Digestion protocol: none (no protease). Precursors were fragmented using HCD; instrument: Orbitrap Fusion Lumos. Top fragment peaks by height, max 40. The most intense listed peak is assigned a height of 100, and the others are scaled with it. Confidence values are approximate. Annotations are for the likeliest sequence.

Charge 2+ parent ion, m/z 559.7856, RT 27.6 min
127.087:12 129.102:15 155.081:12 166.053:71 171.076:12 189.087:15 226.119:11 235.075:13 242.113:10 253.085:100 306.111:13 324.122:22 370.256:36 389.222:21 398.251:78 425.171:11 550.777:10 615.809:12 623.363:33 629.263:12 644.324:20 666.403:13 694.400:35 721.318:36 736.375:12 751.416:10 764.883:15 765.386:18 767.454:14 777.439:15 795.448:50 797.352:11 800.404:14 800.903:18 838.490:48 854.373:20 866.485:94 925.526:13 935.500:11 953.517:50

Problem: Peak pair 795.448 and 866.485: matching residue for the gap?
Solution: The separation is 71.037, consistent with alanine (A) at residue mass 71.037.

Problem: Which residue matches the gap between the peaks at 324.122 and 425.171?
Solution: The gap equals 101.049 and corresponds to threonine (T), which has a residue mass of 101.048.

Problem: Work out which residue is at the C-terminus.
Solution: M (methionine).

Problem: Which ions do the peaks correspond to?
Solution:
| m/z | ion |
|---|---|
| 166.05 | y1+ +M(ox) |
| 253.09 | y2+ +S |
| 324.12 | y3+ +A |
| 425.17 | y4+ +T |
| 721.32 | y7+ +PQA |
| 398.25 | b3+ +RQI |
| 623.36 | b5+ +PQ |
| 694.40 | b6+ +A |
| 795.45 | b7+ +T |
| 866.49 | b8+ +A |
| 953.52 | b9+ +S |
| 189.09 | y2-CH4SO+ |
| 235.08 | y2-H2O+ |
| 306.11 | y3-H2O+ |
| 777.44 | b7-H2O+ |
| 389.22 | b7-H2O++ |
| 935.50 | b9-H2O+ |
| 370.26 | a3+ |
| 666.40 | a6+ |
| 767.45 | a7+ |
| 838.49 | a8+ |
| 925.53 | a9+ |
| 550.78 | parent-H2O++ |
| 226.12 | int PQ |

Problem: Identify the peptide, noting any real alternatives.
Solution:
  RQIPQATASM(ox), probability 0.99

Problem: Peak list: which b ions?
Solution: b3, b5, b6, b7, b8 and b9.

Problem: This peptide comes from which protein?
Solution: D-3-phosphoglycerate dehydrogenase (PHGDH, O43175), residues 119 to 128.

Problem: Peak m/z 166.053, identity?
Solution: Peak at m/z 166.053, assigned y1+: the last residue (M), charge 1+.